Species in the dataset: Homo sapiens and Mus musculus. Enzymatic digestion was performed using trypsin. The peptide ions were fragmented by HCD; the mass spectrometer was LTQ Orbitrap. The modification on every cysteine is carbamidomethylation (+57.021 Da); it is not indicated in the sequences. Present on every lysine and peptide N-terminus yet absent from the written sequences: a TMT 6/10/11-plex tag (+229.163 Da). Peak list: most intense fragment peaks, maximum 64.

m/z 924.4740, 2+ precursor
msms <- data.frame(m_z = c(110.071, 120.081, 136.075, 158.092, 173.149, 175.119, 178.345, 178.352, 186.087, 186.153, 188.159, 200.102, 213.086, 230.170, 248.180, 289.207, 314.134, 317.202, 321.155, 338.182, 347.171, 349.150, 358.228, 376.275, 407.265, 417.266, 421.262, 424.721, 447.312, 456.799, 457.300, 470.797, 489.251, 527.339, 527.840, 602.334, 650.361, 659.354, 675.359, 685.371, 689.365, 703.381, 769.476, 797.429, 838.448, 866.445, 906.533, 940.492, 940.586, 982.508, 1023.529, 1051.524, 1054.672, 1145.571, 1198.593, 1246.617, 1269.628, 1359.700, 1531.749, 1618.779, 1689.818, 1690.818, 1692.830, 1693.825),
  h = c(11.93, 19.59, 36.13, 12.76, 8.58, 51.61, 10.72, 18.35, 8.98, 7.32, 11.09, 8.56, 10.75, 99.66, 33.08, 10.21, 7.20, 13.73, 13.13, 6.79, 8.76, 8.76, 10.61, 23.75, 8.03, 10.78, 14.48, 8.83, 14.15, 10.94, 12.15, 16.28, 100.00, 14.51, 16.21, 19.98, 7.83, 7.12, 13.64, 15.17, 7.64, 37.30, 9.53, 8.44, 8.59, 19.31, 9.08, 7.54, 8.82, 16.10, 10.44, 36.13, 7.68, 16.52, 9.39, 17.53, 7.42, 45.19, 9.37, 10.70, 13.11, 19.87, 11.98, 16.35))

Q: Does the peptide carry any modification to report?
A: Nope.

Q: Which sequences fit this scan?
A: SGDITYGQFAQLYR
Chance of being right: 99%

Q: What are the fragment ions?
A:
175.119	y1
338.182	y2
650.361	y5
797.429	y6
982.508	y8
1145.571	y9
1246.617	y10
1359.700	y11
1531.749	y13
317.202	b1
489.251	b3
602.334	b4
703.381	b5
866.445	b6
1051.524	b8
1198.593	b9
1269.628	b10
158.092	y1-NH3
321.155	y2-NH3
685.371	b5-H2O
289.207	a1
838.448	a6
1023.529	a8
186.087	int. GQ
200.102	int. AQ
347.171	int. QFA
349.150	int. YGQ
120.081	immonium F
136.075	immonium Y
230.170	intact tag

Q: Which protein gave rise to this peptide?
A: 1-phosphatidylinositol 4,5-bisphosphate phosphodiesterase gamma-1 (PLCG1, P19174, Homo sapiens), residues 205 to 218 (not unique: other genes encoding it, 1).

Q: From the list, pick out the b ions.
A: b1, b3, b4, b5, b6, b8, b9 and b10.

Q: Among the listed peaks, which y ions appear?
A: y1, y2, y5, y6, y8, y9, y10, y11 and y13.

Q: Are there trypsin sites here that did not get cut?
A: Count: 0.